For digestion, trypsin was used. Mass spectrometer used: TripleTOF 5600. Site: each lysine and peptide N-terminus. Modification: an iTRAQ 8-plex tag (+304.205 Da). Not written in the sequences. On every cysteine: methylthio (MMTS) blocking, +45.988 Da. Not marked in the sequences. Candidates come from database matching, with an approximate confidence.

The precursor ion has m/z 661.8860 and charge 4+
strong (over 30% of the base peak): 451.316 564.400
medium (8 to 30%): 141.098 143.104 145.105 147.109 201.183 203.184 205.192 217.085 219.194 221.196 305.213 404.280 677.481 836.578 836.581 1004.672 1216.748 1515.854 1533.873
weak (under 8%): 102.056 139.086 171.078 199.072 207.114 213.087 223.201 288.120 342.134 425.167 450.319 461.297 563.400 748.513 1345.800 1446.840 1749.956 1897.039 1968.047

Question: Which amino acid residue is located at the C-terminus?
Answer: K, that is, lysine.

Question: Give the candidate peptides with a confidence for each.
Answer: VKPAPDETSFSEALLK
ID confidence: 99%

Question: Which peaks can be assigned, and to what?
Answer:
102.056	immonium E
213.087	internal-PD
288.120	internal-SEA
305.213	tag ion
404.280	b1
451.316	y1
564.400	y2
677.481	y3
748.513	y4
836.581	b2
1004.672	b4
1216.748	b6
1345.800	b7
1446.840	b8
1515.854	b9-H2O
1533.873	b9
1749.956	b11-H2O
1897.039	b12
1968.047	b13

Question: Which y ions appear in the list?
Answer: y1, y2, y3 and y4.

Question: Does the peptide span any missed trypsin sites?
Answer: Zero missed sites.

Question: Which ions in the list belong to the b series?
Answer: b1, b2, b4, b6, b7, b8, b9, b12 and b13.

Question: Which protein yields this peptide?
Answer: Interleukin enhancer-binding factor 2 (ILF2, Q12905), residues 44 to 59.